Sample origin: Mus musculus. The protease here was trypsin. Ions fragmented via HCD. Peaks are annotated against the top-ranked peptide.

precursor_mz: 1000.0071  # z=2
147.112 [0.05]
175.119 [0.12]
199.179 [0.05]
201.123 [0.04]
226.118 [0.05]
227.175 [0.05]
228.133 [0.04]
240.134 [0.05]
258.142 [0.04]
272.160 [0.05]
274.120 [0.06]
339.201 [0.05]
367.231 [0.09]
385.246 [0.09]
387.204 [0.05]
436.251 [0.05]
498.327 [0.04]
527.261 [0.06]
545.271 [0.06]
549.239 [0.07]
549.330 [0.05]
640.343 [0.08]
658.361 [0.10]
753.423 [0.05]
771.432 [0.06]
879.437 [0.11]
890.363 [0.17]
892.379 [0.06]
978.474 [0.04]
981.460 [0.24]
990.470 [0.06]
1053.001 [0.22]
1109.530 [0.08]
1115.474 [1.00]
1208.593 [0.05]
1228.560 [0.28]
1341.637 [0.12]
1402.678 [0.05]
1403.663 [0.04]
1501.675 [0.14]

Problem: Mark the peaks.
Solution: 175.119 = y(1), 549.239 = y(4), 890.363 = y(7), 1115.474 = y(9), 1228.560 = y(10), 1341.637 = y(11), 1501.675 = y(12), 227.175 = b(2), 385.246 = b(4), 498.327 = b(5), 658.361 = b(6), 771.432 = b(7), 367.231 = b(4)-H2O, 640.343 = b(6)-H2O, 753.423 = b(7)-H2O, 199.179 = a(2), 201.123 = internal-LS, 226.118 = internal-PQ, 272.160 = internal-LSA, 274.120 = internal-LC(cam), 339.201 = internal-LPQ, 387.204 = internal-LC(cam)I, 436.251 = internal-LPQP

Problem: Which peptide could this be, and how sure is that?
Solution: LLSALC(cam)ILPQPEDMNER (near certain)

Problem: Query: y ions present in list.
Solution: y1, y4, y7, y9, y10, y11 and y12.

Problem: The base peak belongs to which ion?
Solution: m/z 1115.474 is y(9): the last 9 residues (PQPEDMNER), charge 1+.

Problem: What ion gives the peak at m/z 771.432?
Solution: That peak, m/z 771.432, is b(7): the first 7 residues (LLSALCI), charge 1+.

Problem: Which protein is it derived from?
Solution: Protein diaphanous homolog 1 (Diaph1, O08808), residues 253 to 269.